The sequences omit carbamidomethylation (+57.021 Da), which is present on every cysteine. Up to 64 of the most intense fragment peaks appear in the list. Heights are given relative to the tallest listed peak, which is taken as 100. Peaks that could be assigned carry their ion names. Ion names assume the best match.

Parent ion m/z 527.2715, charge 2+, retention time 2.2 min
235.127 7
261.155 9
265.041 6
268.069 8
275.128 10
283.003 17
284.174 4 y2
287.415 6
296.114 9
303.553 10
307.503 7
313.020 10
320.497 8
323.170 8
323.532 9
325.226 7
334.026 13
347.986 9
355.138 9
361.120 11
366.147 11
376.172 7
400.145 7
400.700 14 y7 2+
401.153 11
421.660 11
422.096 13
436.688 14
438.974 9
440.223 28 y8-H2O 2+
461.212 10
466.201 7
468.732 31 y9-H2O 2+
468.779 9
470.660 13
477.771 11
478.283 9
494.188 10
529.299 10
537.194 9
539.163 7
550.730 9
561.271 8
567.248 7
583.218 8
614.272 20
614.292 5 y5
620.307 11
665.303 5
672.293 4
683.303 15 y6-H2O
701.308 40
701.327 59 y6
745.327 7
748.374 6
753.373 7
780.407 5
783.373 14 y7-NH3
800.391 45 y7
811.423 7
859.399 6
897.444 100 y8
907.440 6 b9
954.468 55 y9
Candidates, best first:
1. VGPVSNTDHK 99%
Formula: C44H72N14O16; Monoisotopic mass: 1052.5251 Da; Error: +3.2 ppm; Explained intensity: 43%; Protein match: NADH-quinone oxidoreductase subunit D (nuoD, Q57DU8); Residues: 286-295; Species: Brucella abortus; Measured neutral mass: 1052.528 Da

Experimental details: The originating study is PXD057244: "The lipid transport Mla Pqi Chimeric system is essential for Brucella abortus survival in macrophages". This one is from Brucella abortus. The study characterises Mpc, a lipid transport complex with homology to the Mla and Pqi systems, in Brucella abortus, looking at its roles in envelope stress tolerance, macrophage survival and outer membrane vesicle lipid composition. This proteomics dataset is a Strep-tag pull-down of MpcA from a strain carrying chromosomal MpcA-StrepTag, used to identify its interaction partners. Conditions of this sample: material: cell lysate; extract: Strep-tag affinity pull-down of MpcA (MagStrep XT beads). Peptides were generated by digestion with trypsin. What were the spectra measured on? timsTOF Pro.